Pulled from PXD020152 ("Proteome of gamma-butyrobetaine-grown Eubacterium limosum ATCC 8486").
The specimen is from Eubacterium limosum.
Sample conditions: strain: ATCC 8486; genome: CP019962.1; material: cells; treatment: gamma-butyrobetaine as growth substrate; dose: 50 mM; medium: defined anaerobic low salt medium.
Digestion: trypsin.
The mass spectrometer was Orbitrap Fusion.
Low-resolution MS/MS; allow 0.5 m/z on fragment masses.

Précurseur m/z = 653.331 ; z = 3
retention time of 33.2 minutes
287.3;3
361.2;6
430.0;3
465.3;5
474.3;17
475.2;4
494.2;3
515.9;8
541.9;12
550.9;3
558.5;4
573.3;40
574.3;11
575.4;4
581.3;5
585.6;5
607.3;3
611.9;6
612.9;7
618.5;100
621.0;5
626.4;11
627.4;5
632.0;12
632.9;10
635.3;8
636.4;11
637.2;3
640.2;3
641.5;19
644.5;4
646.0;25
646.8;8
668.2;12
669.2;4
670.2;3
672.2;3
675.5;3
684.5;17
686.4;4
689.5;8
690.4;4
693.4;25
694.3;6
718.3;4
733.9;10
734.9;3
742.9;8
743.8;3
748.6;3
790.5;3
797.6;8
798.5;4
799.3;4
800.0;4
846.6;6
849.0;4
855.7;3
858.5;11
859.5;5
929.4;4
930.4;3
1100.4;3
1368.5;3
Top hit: TFNMSSPYTAN[+0.9840]GIVIVSR
Estimated probability: 0.98
Runners-up: none
Modified residues: deamidation on N11 | Chemical formula: C86H136N22O28S | Monoisotopic mass: 1956.9615 Da | Explained intensity: 46% | Cleavages seen: 11 of 17 | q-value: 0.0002 | Organism: Eubacterium limosum | Precursor neutral mass: 1956.971 Da
Peak assignments:
287.3,y5++
361.2,y3+
465.3,y9++
474.3,y4+
475.2,y4+ iso1
494.2,b4+
515.9,y10++
541.9,b10-H2O++
550.9,b10++
573.3,y5+
574.3,y5+ iso1
581.3,b5+
646.0,y12++
668.2,b6+
669.2,b6+ iso1
684.5,b13-H2O++
686.4,y6+
689.5,y13++
693.4,b13++
733.9,b14-H2O++
742.9,b14++
849.0,b16++
858.5,y8+
859.5,y8+ iso1
1100.4,b10+
1368.5,b13-NH3+